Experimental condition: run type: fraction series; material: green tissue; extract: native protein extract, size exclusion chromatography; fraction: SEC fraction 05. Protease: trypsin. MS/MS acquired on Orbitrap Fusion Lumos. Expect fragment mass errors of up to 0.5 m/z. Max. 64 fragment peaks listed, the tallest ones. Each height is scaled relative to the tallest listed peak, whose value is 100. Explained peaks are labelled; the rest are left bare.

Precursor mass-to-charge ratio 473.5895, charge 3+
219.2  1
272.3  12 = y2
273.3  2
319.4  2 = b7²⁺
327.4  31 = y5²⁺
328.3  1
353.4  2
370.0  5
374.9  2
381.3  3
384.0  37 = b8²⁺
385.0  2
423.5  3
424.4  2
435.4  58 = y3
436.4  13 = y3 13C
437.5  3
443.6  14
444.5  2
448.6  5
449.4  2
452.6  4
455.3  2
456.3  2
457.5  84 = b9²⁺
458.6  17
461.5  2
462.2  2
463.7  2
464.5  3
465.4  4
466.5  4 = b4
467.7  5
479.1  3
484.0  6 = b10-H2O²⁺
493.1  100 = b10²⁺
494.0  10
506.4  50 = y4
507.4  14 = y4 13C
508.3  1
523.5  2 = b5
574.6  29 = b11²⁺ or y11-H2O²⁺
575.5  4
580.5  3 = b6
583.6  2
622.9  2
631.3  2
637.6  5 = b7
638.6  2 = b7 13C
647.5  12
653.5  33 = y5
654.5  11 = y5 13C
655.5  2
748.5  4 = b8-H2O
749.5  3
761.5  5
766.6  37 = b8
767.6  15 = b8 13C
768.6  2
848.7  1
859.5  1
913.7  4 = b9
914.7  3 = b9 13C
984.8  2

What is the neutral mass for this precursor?
M = (m/z − 1.00728) × 3 = 1417.747 Da.

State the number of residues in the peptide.
Peptide length = 13 residues.

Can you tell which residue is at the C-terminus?
Arginine (R).

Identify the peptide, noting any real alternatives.
RPVLGGGEFAYPR (confidence 0.99)

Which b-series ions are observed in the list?
b4, b5, b6, b7, b8, b9 and b10.